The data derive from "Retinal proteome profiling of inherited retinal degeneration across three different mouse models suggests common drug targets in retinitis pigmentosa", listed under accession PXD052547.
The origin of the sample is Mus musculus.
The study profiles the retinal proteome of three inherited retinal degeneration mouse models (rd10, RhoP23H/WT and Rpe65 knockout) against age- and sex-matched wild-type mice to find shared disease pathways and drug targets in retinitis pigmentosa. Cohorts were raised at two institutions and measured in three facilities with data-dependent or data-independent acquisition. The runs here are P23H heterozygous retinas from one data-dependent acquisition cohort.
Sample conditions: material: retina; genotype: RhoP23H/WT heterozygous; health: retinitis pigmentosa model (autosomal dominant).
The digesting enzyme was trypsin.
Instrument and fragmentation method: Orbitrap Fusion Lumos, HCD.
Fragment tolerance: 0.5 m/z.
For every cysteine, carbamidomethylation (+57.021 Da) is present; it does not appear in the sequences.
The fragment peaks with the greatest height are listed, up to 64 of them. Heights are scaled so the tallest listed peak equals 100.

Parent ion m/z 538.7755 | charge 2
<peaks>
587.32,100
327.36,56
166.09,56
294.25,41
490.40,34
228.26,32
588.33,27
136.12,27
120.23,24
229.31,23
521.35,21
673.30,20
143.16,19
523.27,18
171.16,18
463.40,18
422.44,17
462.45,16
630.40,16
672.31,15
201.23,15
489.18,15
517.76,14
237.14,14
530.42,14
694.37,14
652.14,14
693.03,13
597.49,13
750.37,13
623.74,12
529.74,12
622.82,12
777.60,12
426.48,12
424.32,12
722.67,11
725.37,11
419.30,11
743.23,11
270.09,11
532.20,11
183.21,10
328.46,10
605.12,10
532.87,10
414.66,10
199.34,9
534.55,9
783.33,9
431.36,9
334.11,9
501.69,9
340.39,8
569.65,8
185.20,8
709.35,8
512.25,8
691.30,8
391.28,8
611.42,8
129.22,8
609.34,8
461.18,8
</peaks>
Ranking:
1. VQVYPPVGAM[+15.9949]: 0.99
Modifications: oxidation on M10 | Monoisotopic mass: 1075.5372 Da | Matched intensity: 39% | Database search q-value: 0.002 | Protein match: S-arrestin (Sag, P20443) | Residues: 89-98 | Protein's organism: Mus musculus | Precursor neutral mass: 1075.536 Da | Specificity: one end was not made by the enzyme | Residues the ladder does not order: V1-Q2, P5-V7
Annotated peaks:
  166.09 y1
  237.14 y2
  294.25 y3
  587.32 y6
  750.37 y7
  228.26 b2
  327.36 b3
  462.45 a4
  490.40 y5 or b4
  136.12 Imm-Y
  588.33 y6 M+1